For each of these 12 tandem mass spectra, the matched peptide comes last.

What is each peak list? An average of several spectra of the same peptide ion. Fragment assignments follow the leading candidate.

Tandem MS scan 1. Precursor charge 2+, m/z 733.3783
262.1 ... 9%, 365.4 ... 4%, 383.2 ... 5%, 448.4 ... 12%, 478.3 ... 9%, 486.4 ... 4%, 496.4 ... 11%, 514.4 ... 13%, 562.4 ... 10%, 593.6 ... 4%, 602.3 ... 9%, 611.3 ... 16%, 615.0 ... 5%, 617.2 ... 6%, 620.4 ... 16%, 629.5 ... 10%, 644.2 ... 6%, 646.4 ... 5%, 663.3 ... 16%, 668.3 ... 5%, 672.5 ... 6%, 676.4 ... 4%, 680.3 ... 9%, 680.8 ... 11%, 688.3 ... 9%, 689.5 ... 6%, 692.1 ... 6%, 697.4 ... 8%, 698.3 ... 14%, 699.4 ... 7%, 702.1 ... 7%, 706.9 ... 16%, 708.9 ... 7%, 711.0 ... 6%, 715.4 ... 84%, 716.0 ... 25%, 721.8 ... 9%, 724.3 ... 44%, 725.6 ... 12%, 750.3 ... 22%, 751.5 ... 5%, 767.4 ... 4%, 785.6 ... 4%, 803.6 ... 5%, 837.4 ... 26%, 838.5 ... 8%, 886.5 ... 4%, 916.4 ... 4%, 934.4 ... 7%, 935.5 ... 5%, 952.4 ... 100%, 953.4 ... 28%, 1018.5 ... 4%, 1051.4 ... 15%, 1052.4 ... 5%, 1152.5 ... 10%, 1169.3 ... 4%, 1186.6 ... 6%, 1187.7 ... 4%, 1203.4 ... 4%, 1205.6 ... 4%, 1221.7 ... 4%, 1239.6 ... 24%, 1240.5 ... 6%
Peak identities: 262.1 is y(2) +SR | 448.4 is y(4) +SV | 562.4 is y(5) +N | 663.3 is y(6) +T | 750.3 is y(7) +S | 837.4 is y(8) +S | 952.4 is y(9) +D | 1051.4 is y(10) +V | 1152.5 is y(11) +T | 1239.6 is y(12) +S | 620.4 is y(12)²⁺ | 514.4 is b(5) | 629.5 is b(6) +D | 1018.5 is b(10) | 934.4 is y(9)-H2O | 496.4 is b(5)-H2O | 611.3 is b(6)-H2O | 698.3 is b(7)-H2O | 886.5 is b(9)-H2O | 1186.6 is b(12)-H2O | 486.4 is a(5) | 724.3 is prec-H2O²⁺ | 699.4 is b(7)-H2O iso1 | 838.5 is y(8) iso1 | 953.4 is y(9) iso1 | 1052.4 is y(10) iso1 | 1187.7 is b(12)-H2O iso1 | 1240.5 is y(12) iso1
Suggested sequence: LLSTVDSSTNSVSR [very high]
Calculated monoisotopic mass: 1464.7420 Da | Share of listed intensity explained: 58% | Source protein: E3 ubiquitin-protein ligase brl2 (brl2, O74563)

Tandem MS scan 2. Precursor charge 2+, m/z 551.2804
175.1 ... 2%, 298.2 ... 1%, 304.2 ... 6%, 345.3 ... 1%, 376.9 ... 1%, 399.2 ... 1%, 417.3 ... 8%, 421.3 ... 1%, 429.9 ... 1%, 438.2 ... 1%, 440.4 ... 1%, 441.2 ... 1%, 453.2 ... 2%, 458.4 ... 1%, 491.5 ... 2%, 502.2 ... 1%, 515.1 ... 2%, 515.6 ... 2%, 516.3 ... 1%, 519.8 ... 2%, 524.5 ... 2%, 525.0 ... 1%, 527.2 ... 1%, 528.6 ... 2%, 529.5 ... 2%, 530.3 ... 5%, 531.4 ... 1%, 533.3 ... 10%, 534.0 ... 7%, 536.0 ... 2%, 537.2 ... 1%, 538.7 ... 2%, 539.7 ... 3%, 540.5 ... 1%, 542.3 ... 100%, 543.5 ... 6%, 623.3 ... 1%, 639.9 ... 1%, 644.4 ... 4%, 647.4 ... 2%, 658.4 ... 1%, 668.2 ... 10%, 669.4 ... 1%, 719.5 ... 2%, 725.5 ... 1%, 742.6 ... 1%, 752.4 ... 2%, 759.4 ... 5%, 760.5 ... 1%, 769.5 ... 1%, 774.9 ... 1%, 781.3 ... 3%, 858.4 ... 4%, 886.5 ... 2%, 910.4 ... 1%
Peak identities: 304.2 is y(2) +ER | 417.3 is y(3) +L | 530.3 is y(4) +L | 644.4 is y(5) +N | 759.4 is y(6) +D | 858.4 is y(7) +V | 668.2 is b(6)-NH3 | 781.3 is b(7)-NH3 | 542.3 is prec-H2O²⁺ | 531.4 is y(4) iso1 | 760.5 is y(6) iso1
Suggested sequence: QDVDNLLER [very high]
Calculated monoisotopic mass: 1100.5462 Da | Share of listed intensity explained: 64% | Source protein: Nucleoporin nup120 (nup120, O43044)

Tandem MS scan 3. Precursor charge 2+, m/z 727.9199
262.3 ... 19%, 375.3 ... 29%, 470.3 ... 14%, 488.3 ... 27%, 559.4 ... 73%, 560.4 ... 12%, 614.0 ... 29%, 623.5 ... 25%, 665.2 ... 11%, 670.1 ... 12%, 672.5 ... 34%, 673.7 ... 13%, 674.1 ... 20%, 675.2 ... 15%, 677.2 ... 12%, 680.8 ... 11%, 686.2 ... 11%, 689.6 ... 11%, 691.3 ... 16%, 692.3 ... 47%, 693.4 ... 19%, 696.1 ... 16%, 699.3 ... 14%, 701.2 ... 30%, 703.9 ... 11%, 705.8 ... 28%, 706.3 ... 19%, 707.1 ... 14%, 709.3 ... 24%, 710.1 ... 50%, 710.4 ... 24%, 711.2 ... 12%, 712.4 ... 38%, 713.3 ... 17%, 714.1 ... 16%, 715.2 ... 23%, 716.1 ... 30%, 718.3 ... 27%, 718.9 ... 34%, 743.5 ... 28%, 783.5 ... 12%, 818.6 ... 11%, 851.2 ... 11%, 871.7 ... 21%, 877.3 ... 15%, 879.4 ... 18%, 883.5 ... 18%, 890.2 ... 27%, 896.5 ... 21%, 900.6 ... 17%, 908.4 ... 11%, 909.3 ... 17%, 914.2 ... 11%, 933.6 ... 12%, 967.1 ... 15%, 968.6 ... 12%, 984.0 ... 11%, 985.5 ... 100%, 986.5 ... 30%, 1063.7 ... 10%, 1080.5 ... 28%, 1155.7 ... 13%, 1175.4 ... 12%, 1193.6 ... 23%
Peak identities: 262.3 is y(2) +SR | 375.3 is y(3) +I | 488.3 is y(4) +L | 559.4 is y(5) +A | 672.5 is y(6) +I | 743.5 is y(7) +A | 871.7 is y(8) +Q | 985.5 is y(9) +N | 1155.7 is y(11) +GI | 614.0 is y(12)²⁺ +A | 470.3 is b(5) | 712.4 is b(7) +NQ | 783.5 is b(8) +A | 896.5 is b(9) +I | 968.6 is y(9)-NH3 | 718.9 is prec-H2O²⁺ | 560.4 is y(5) iso1 | 713.3 is b(7) iso1 | 986.5 is y(9) iso1
Suggested sequence: LDAGINQAIALISR [very high]
Calculated monoisotopic mass: 1453.8253 Da | Share of listed intensity explained: 41% | Source protein: PAN2-PAN3 deadenylation complex subunit pan3 (ppk26, Q9UST1)

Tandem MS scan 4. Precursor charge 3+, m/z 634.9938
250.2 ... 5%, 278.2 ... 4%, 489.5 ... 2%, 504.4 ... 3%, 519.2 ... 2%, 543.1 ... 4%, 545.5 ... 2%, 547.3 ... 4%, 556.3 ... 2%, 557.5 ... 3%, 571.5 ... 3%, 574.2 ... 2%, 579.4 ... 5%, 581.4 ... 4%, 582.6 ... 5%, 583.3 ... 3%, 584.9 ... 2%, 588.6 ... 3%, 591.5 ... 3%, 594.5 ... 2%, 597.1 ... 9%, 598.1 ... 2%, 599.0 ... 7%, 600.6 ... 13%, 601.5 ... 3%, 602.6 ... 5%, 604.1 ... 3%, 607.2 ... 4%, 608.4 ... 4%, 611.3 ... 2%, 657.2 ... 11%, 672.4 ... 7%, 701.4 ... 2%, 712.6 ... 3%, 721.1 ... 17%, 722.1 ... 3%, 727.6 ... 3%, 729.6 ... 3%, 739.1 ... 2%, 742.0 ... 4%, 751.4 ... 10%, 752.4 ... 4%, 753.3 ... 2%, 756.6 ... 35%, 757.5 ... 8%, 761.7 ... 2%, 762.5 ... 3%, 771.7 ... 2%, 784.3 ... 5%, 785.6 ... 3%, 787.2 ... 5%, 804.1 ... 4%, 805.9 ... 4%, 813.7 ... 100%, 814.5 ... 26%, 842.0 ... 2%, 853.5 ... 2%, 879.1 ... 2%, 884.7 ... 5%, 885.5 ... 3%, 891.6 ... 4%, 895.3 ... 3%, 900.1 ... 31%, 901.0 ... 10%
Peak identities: 600.6 is y(13)²⁺ | 657.2 is y(14)²⁺ +L | 721.1 is y(15)²⁺ +Q | 756.6 is y(16)²⁺ +A | 813.7 is y(17)²⁺ +N | 597.1 is y(18)³⁺ +Y
Suggested sequence: NYNAQLTAAAASTALHGTK [very high]
Calculated monoisotopic mass: 1901.9595 Da | Share of listed intensity explained: 41% | Source protein: Eisosome protein sle1 (sle1, O13858)

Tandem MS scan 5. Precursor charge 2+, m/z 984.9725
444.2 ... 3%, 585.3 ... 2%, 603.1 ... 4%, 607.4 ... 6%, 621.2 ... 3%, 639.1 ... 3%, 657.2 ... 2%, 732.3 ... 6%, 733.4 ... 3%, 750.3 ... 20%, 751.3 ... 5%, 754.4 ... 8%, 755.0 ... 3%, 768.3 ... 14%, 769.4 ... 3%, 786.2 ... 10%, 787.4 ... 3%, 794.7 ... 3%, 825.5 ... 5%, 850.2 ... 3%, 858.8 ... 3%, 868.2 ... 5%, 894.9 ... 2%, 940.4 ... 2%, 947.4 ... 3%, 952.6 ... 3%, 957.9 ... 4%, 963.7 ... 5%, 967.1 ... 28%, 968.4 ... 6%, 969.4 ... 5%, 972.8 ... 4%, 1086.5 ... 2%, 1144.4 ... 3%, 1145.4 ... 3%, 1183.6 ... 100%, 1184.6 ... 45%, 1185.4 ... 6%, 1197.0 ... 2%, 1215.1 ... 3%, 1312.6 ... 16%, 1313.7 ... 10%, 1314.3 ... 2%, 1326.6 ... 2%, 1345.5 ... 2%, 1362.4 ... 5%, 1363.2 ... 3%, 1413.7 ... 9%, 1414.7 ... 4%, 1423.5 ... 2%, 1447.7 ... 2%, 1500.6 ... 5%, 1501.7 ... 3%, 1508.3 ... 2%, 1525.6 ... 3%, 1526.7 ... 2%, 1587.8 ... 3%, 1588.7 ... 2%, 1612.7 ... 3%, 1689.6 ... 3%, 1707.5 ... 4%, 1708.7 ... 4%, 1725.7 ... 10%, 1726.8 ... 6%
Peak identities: 444.2 is y(4) | 607.4 is y(5) +Y | 754.4 is y(6) +F | 825.5 is y(7) +A | 1086.5 is y(9) +NF | 1183.6 is y(10) +P | 1312.6 is y(11) +E | 1413.7 is y(12) +T | 1500.6 is y(13) +S | 1587.8 is y(14) +S | 657.2 is b(6) | 786.2 is b(7) +E | 1144.4 is b(10) +PNF | 1362.4 is b(12) +AF | 1525.6 is b(13) +Y | 1612.7 is b(14) +S | 1725.7 is b(15) +L | 768.3 is b(7)-H2O | 1345.5 is b(12)-NH3 | 769.4 is b(7)-H2O iso1 | 1184.6 is y(10) iso1 | 1313.7 is y(11) iso1 | 1414.7 is y(12) iso1 | 1501.7 is y(13) iso1 | 1526.7 is b(13) iso1 | 1588.7 is y(14) iso1 | 1726.8 is b(15) iso1
Suggested sequence: SFFSSTEPNFAFYSLPK [very high]
Calculated monoisotopic mass: 1967.9305 Da | Share of listed intensity explained: 63% | Source protein: Twinfilin (twf1, O94399)

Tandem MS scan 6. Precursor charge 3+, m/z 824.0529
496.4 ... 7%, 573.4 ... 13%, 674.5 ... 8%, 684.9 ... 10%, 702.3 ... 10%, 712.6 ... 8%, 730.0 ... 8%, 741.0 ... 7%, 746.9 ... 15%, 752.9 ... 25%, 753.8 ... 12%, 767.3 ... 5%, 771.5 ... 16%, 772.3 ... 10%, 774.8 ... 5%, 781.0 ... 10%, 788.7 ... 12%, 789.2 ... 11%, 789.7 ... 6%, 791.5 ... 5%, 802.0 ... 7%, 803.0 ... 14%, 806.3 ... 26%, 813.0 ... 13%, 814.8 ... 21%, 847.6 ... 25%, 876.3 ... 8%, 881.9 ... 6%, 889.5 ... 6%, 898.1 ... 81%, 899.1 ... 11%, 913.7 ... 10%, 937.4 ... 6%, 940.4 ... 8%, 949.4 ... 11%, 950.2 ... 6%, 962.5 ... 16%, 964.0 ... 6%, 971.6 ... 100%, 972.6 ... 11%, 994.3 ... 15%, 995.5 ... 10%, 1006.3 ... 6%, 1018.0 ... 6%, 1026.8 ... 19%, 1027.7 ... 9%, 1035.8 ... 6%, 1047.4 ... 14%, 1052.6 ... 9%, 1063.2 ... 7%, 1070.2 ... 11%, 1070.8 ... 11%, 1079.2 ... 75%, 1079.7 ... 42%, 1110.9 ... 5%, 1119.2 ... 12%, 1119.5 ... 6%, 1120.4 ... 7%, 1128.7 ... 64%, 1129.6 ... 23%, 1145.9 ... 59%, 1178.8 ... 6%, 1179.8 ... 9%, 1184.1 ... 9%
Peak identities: 573.4 is y(5) | 702.3 is y(6) +E | 994.3 is y(8) +YE | 847.6 is y(14)²⁺ | 898.1 is y(15)²⁺ +T | 971.6 is y(16)²⁺ +F | 1035.8 is y(17)²⁺ +Q | 1079.2 is y(18)²⁺ +S | 1128.7 is y(19)²⁺ +V | 752.9 is y(19)³⁺ | 949.4 is b(16)²⁺ | 1119.2 is b(19)²⁺ +PIE | 674.5 is y(11)²⁺ or b(12)²⁺
Suggested sequence: LTVSQFTAM[+15.9949]QHSEYEEPIESK [very high]
Calculated monoisotopic mass: 2469.1370 Da | Share of listed intensity explained: 43% | Source protein: Ribosome biogenesis protein tsr1 (tsr1, O13956)

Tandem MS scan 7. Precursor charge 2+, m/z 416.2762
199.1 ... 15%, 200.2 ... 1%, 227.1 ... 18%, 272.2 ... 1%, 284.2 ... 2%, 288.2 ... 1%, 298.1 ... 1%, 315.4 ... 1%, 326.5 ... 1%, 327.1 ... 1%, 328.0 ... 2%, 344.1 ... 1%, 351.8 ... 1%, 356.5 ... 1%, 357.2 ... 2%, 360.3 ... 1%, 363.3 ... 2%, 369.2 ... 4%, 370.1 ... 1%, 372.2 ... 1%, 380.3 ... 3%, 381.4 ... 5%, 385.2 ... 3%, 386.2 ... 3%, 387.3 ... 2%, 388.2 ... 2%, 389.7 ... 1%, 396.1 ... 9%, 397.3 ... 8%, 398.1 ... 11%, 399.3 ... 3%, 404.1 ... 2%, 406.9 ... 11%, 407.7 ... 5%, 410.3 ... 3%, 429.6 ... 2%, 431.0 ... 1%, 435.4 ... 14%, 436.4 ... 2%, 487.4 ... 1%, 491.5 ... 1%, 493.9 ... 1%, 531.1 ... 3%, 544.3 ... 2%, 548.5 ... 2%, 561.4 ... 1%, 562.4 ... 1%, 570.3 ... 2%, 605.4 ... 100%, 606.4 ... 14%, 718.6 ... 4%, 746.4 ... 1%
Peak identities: 435.4 is y(3) +FIR | 605.4 is y(5) +GI | 718.6 is y(6) +L | 227.1 is b(2) +IL | 284.2 is b(3) +G | 380.3 is b(4)-NH3 | 199.1 is a(2) | 436.4 is y(3) iso1 | 606.4 is y(5) iso1
Suggested sequence: ILGIFIR [very high]
Calculated monoisotopic mass: 830.5378 Da | Share of listed intensity explained: 61%

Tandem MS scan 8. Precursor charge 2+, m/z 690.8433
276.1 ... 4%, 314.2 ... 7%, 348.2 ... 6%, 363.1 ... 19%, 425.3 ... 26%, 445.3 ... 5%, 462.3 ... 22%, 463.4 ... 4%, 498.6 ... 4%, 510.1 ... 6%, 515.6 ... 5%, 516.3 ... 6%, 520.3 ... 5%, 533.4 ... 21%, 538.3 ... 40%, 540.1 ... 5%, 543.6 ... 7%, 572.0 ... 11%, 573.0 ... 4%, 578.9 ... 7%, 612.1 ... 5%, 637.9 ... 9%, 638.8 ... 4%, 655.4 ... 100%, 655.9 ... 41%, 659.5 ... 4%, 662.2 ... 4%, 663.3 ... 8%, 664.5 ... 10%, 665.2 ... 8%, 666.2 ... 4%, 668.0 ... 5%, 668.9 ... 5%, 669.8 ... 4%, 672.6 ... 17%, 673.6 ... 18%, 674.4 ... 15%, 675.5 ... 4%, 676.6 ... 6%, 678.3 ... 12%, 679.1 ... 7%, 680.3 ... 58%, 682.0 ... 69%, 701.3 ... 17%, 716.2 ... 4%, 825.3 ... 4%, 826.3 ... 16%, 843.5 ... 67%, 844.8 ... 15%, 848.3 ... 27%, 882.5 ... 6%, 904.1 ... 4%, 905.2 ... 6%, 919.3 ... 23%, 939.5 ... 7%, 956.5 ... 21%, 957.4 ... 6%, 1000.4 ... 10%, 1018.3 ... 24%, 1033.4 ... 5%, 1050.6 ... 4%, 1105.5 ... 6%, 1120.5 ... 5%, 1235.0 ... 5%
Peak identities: 348.2 is y(3) +SNK | 462.3 is y(4) +N | 533.4 is y(5) +A | 680.3 is y(6) +F | 843.5 is y(7) +Y | 956.5 is y(8) +I | 578.9 is y(10)²⁺ +AE | 425.3 is b(4) | 538.3 is b(5) +I | 701.3 is b(6) +Y | 848.3 is b(7) +F | 919.3 is b(8) +A | 1033.4 is b(9) +N | 1120.5 is b(10) +S | 445.3 is y(4)-NH3 | 516.3 is y(5)-NH3 | 662.2 is y(6)-H2O | 663.3 is y(6)-NH3 | 825.3 is y(7)-H2O | 826.3 is y(7)-NH3 | 939.5 is y(8)-NH3 | 520.3 is b(5)-H2O | 682.0 is prec-H2O²⁺ | 463.4 is y(4) iso1 | 957.4 is y(8) iso1
Suggested sequence: Q[-17.0265]LAEIYFANSNK [very high]
Calculated monoisotopic mass: 1379.6721 Da | Share of listed intensity explained: 52% | Source protein: Small ribosomal subunit protein mS26 (SPBC19F8.05, O60169)

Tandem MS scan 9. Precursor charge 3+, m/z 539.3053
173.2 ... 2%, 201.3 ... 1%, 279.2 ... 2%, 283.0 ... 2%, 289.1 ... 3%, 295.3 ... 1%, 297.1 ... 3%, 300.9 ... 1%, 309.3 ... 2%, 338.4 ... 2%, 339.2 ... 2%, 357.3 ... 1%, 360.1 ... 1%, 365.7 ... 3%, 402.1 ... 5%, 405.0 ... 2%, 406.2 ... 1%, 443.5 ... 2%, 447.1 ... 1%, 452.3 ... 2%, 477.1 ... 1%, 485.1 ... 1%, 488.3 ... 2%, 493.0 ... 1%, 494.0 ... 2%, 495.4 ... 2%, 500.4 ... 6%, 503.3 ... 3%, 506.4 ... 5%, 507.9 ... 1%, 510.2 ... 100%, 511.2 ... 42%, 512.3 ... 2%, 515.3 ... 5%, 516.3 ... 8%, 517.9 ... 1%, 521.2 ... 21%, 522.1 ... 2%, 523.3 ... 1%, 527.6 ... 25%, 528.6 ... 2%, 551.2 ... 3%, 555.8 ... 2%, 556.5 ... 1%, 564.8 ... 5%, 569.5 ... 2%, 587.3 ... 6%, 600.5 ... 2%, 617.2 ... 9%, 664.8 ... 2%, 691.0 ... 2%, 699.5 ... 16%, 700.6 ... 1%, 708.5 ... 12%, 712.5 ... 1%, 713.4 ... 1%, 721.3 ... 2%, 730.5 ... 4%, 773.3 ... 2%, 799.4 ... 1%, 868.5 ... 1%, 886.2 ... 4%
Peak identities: 289.1 is y(2) +NR | 402.1 is y(3) +I | 516.3 is y(4) +N | 617.2 is y(5) +T | 309.3 is y(5)²⁺ | 730.5 is y(6) +L | 365.7 is y(6)²⁺ | 515.3 is y(9)²⁺ +GEI | 564.8 is y(10)²⁺ +V | 708.5 is y(13)²⁺ +SSL | 587.3 is b(6) | 773.3 is b(8) +GE | 500.4 is b(10)²⁺ +IL | 506.4 is y(9)-H2O²⁺ | 555.8 is y(10)-H2O²⁺ | 699.5 is y(13)-H2O²⁺ | 173.2 is a(2)
Suggested sequence: SLSSLVGEILTNINR [very high]
Calculated monoisotopic mass: 1614.8941 Da | Share of listed intensity explained: 27% | Source protein: MAP kinase kinase kinase win1 (win1, O74304)

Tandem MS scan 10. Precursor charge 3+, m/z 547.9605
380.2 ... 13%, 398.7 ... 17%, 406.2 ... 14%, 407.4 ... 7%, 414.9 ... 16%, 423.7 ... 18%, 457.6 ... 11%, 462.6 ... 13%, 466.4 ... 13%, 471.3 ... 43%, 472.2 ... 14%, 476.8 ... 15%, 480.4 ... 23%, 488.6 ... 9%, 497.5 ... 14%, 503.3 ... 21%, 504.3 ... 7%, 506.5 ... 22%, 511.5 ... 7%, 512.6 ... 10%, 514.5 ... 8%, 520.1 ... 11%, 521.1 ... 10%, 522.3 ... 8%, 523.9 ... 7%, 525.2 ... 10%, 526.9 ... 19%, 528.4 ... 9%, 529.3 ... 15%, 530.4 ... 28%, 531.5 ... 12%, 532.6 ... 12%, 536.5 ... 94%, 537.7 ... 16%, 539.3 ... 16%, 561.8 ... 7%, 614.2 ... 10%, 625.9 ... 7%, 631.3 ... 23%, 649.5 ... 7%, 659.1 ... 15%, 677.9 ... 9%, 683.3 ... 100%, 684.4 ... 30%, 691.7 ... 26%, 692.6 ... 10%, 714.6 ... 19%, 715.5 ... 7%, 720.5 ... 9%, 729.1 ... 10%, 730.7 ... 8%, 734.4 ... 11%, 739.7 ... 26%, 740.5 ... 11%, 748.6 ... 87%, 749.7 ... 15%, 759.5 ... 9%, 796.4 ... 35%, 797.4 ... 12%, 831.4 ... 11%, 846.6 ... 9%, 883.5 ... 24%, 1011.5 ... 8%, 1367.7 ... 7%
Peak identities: 683.3 is y(5) | 796.4 is y(6) +L | 398.7 is y(6)²⁺ | 883.5 is y(7) +S | 1011.5 is y(8) +Q | 506.5 is y(8)²⁺ | 503.3 is b(4) | 631.3 is b(5) +Q | 759.5 is b(6) +Q | 380.2 is b(6)²⁺ | 423.7 is b(7)²⁺ +S | 480.4 is b(8)²⁺ +L | 691.7 is b(11)²⁺ +EM[+15.9949]F | 748.6 is b(12)²⁺ +I | 414.9 is b(7)-H2O²⁺ | 471.3 is b(8)-H2O²⁺ | 504.3 is b(4) iso1 | 684.4 is y(5) iso1 | 797.4 is y(6) iso1
Suggested sequence: KFNLQQSLEM[+15.9949]FIK [very high]
Calculated monoisotopic mass: 1640.8596 Da | Share of listed intensity explained: 47% | Source protein: Sec14 cytosolic factor (sec14, Q10137)

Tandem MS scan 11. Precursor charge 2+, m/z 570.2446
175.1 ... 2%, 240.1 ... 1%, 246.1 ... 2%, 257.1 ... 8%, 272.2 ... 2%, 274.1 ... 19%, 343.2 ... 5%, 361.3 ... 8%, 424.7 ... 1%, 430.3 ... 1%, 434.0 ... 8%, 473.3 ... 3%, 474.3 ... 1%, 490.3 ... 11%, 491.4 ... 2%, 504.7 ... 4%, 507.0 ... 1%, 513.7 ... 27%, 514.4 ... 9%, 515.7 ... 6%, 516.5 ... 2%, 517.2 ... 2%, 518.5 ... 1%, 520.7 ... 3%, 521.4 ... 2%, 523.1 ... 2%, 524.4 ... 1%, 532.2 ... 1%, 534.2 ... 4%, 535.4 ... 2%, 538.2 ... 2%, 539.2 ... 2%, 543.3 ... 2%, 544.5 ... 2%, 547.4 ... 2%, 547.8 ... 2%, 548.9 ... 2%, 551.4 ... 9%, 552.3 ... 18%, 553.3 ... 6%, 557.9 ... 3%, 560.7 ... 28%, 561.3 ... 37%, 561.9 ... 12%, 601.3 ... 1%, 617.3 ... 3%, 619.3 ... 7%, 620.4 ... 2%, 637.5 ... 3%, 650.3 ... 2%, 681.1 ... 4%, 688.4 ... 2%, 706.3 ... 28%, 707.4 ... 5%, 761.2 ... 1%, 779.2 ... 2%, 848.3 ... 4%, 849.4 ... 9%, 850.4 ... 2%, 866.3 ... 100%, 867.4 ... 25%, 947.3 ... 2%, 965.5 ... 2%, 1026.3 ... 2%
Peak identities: 175.1 is y(1) +R | 361.3 is y(3) +SV | 490.3 is y(4) +E | 619.3 is y(5) +E | 706.3 is y(6) +S | 866.3 is y(7) +C[+57.0215] | 513.7 is y(8)²⁺ +C[+57.0215] | 650.3 is b(5) | 779.2 is b(6) +E | 343.2 is y(3)-H2O | 473.3 is y(4)-NH3 | 688.4 is y(6)-H2O | 849.4 is y(7)-NH3 | 504.7 is y(8)-H2O²⁺ | 246.1 is a(2) | 257.1 is y(2)-NH3 or b(2)-NH3 | 274.1 is b(2) or y(2) | 434.0 is b(3) or y(7)²⁺ | 561.3 is prec-H2O²⁺ | 491.4 is y(4) iso1 | 620.4 is y(5) iso1 | 707.4 is y(6) iso1 | 850.4 is y(7)-NH3 iso1 | 867.4 is y(7) iso1
Suggested sequence: LC[+57.0215]C[+57.0215]SEESVR [very high]
Calculated monoisotopic mass: 1138.4747 Da | Share of listed intensity explained: 67% | Source protein: Branched-chain-amino-acid aminotransferase, mitochondrial (eca39, O14370)

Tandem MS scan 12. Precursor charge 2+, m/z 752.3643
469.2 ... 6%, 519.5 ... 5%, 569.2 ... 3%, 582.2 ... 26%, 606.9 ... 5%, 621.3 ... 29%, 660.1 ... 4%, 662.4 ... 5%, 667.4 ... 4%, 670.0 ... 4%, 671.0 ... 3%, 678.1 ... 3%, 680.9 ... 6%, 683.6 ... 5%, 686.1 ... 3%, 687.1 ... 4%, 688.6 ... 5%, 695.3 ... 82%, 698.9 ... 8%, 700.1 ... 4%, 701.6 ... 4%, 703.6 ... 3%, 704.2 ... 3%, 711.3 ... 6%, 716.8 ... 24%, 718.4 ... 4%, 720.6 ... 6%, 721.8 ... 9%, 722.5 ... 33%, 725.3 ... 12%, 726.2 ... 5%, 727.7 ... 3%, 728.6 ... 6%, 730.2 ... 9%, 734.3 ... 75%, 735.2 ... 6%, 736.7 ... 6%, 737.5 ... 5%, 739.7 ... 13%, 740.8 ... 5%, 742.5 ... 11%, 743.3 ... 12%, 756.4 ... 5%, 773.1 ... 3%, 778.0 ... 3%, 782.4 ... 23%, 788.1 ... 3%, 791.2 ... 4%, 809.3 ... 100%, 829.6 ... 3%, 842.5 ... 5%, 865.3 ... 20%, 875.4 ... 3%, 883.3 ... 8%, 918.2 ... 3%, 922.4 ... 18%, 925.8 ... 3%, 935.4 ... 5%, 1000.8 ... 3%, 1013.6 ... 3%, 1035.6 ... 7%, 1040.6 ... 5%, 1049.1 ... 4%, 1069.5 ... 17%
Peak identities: 621.3 is y(5) | 722.5 is y(6) +T | 809.3 is y(7) +S | 922.4 is y(8) +I | 1035.6 is y(9) +L | 469.2 is b(4) | 582.2 is b(5) +L | 695.3 is b(6) +I | 782.4 is b(7) +S | 743.3 is prec-H2O²⁺
Suggested sequence: Q[-17.0265]EVELISTPFDDK [high]
Calculated monoisotopic mass: 1502.7141 Da | Share of listed intensity explained: 46% | Source protein: Probable pre-mRNA-splicing factor ATP-dependent RNA helicase prp43 (prp43, O42945)

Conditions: Sample organism: Schizosaccharomyces pombe. Fragmentation used: CID. Low-resolution MS/MS; allow 0.5 m/z on fragment masses.